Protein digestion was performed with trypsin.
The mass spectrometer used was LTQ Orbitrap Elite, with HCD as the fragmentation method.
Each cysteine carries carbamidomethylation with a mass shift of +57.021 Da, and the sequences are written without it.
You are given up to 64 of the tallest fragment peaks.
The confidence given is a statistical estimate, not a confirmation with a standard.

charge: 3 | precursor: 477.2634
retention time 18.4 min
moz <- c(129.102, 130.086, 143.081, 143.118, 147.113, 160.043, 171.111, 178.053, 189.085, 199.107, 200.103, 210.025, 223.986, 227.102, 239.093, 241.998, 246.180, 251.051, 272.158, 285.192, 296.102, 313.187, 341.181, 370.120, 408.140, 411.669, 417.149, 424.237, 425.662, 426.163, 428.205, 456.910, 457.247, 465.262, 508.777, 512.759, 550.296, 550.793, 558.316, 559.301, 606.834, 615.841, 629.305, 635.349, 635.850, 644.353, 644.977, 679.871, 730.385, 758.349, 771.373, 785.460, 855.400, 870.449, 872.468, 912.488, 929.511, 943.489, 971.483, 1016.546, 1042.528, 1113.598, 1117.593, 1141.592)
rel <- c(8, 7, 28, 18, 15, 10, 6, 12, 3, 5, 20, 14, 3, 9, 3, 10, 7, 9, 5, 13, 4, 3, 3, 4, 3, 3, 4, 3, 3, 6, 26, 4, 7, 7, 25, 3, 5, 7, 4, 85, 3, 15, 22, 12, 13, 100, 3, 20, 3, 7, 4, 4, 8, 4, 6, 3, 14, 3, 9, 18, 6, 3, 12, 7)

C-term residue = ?
It is lysine (K).

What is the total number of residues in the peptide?
A total of 15 residues.

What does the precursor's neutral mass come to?
Subtract 1.00728 from the m/z and multiply the result by 3: 1428.768 Da.

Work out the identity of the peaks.
147.113 = y1 +K, 246.180 = y2 +V, 785.460 = y7, 929.511 = y9 +GS, 465.262 = y9^2, 1016.546 = y10 +S, 508.777 = y10^2, 1117.593 = y11 +T, 559.301 = y11^2, 615.841 = y12^2 +L, 644.353 = y13^2 +G, 679.871 = y14^2 +A, 143.081 = b2 +AA, 200.103 = b3 +G, 313.187 = b4 +L, 129.102 = y1-H2O, 130.086 = y1-NH3, 912.488 = y9-NH3, 550.296 = y11-H2O^2, 606.834 = y12-H2O^2, 635.349 = y13-H2O^2, 285.192 = a4, 143.118 = int(GL-CO), 171.111 = int(GL), 189.085 = int(TS), 272.158 = int(GLT), 550.793 = y11-H2O^2 M+1, 635.850 = y13-H2O^2 M+1

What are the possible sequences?
AAGLTSGSARPNTVK 0.99

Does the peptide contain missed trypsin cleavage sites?
No missed cleavages.